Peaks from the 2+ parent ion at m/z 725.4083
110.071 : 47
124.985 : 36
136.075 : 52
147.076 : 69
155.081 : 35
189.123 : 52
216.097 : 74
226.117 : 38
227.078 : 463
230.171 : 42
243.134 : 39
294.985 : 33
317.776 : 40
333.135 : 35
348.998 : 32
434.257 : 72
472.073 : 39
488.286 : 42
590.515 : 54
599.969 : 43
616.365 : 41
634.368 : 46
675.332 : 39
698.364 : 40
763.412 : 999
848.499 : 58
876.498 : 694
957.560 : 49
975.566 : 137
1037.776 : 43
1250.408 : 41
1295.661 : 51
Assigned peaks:
189.123: y2
216.097: SGA internal
243.134: EI internal
434.257: b1
616.365: b3-18
634.368: b3
763.412: b4
848.499: a5
876.498: b5
957.560: b6-18
975.566: b6
Shortlist:
1. [TMTpro]-ELSEIVSGAAAV | almost certain
Modified residues: a TMTpro tag on the N-terminus
Mass error: -1.8 ppm
Matched intensity: 63%
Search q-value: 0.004
Residues whose order the peaks leave open: L2-S3, S7-A10, A11-V12

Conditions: Enzyme: trypsin. MS/MS acquired on Orbitrap Exploris 480. Where isotope peaks gave a fragment's charge, it was converted to its singly charged m/z.